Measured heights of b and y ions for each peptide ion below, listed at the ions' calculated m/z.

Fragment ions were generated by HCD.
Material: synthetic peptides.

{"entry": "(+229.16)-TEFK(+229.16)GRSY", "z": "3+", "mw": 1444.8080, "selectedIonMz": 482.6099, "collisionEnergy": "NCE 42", "m_z": [460.260, 482.797, 511.308, 182.081, 331.218, 269.113, 607.329, 493.785, 482.236, 558.306, 425.214, 420.250, 839.494], "intensity": [100, 70, 49, 45, 35, 27, 26, 25, 19, 14, 5, 4, 3], "ann": ["b2", "b4^2", "b5^2", "y1", "b1", "y2", "b3", "y6^2", "y4", "y7^2", "y3", "y5^2", "y5"]}

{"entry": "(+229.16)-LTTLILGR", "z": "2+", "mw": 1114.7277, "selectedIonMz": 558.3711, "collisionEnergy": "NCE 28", "m_z": [343.254, 175.119, 771.518, 773.488, 658.434, 884.602, 444.302, 941.623, 232.140, 345.224, 458.309, 545.350], "intensity": [100, 94, 45, 37, 26, 20, 18, 17, 16, 16, 12, 9], "ann": ["b1", "y1", "b5", "y7", "b4", "b6", "b2", "b7", "y2", "y3", "y4", "b3"]}

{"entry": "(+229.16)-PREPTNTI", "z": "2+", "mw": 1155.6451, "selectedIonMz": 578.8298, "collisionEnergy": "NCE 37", "m_z": [462.759, 513.282, 233.150, 612.367, 405.737, 924.510, 545.293, 132.102, 355.213, 810.467, 347.193, 1025.558], "intensity": [100, 65, 50, 40, 28, 28, 23, 18, 18, 14, 3, 3], "ann": ["b6^2", "b7^2", "y2", "b3", "b5^2", "b6", "y5", "y1", "b4^2", "b5", "y3", "b7"]}

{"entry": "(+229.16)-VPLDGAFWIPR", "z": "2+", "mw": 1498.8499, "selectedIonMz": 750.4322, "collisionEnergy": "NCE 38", "m_z": [329.239, 846.462, 1171.626, 961.489, 272.172, 654.402, 929.529, 175.119, 782.461, 385.256, 539.375, 1074.573, 571.335, 1115.609, 426.291, 718.404, 586.317, 711.424, 789.441, 1228.693], "intensity": [100, 65, 43, 34, 21, 20, 9, 6, 6, 5, 5, 5, 4, 4, 3, 3, 2, 2, 1, 1], "ann": ["b1", "y7", "y10", "y8", "y2", "b4", "b7", "y1", "b6", "y3", "b3", "y9", "y4", "b8", "b2", "y5", "y10^2", "b5", "y6", "b9"]}

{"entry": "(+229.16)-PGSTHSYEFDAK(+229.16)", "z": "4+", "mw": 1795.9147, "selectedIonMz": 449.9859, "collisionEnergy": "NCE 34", "m_z": [376.276, 544.764, 447.313, 480.243, 398.711, 562.340, 675.812, 355.195, 618.298, 224.160, 709.383, 796.415, 572.324], "intensity": [100, 68, 57, 26, 24, 20, 17, 13, 11, 6, 5, 3, 2], "ann": ["y1", "b8^2", "y2", "b7^2", "b6^2", "y3", "b10^2", "b5^2", "b9^2", "y2^2", "b5", "b6", "b4"]}

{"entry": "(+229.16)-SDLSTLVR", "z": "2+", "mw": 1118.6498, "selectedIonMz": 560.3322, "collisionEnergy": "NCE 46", "m_z": [175.119, 432.229, 632.345, 688.435, 545.313, 733.393, 274.187, 317.202, 387.271, 575.351, 803.462, 846.477, 488.319], "intensity": [100, 71, 42, 34, 30, 30, 9, 9, 6, 6, 5, 5, 4], "ann": ["y1", "b2", "b4", "y6", "b3", "b5", "y2", "b1", "y3", "y5", "y7", "b6", "y4"]}

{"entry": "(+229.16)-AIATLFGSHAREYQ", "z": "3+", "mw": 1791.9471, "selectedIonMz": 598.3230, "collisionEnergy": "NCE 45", "m_z": [485.328, 586.376, 414.291, 301.207, 666.321, 147.076, 699.460, 947.433, 803.379, 1094.501, 595.283, 402.193, 890.411, 310.140, 474.220, 846.529, 903.550, 990.582, 1207.585], "intensity": [100, 81, 75, 59, 20, 16, 16, 14, 7, 7, 6, 5, 5, 4, 2, 2, 2, 2, 1], "ann": ["b3", "b4", "b2", "b1", "y5", "y1", "b5", "y8", "y6", "y9", "y4", "y6^2", "y7", "y2", "y8^2", "b6", "b7", "b8", "y10"]}

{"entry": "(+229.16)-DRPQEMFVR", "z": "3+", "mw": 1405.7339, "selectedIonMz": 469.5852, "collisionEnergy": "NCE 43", "m_z": [175.119, 428.230, 493.750, 552.296, 345.197, 421.256, 906.450, 681.339, 598.351, 274.187, 363.708, 531.779, 567.284, 809.397, 251.153, 855.452, 986.493, 299.679, 501.298, 453.729, 616.818], "intensity": [100, 74, 36, 36, 35, 28, 23, 21, 15, 14, 13, 13, 11, 11, 10, 8, 5, 4, 4, 3, 2], "ann": ["y1", "b5^2", "b6^2", "y4", "b1", "y3", "y7", "y5", "b3", "y2", "b4^2", "y8^2", "b7^2", "y6", "b2^2", "b5", "b6", "b3^2", "b2", "y7^2", "b8^2"]}

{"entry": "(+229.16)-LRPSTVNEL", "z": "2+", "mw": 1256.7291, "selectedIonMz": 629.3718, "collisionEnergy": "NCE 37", "m_z": [499.303, 563.825, 442.282, 392.748, 132.102, 997.599, 883.556, 784.488, 343.254, 342.224, 375.187, 261.145, 915.489, 1126.642, 759.388, 683.440], "intensity": [100, 99, 33, 29, 22, 21, 16, 14, 13, 10, 7, 6, 6, 6, 4, 2], "ann": ["b7^2", "b8^2", "b6^2", "b5^2", "y1", "b7", "b6", "b5", "b1", "b4^2", "y3", "y2", "y8", "b8", "y7", "b4"]}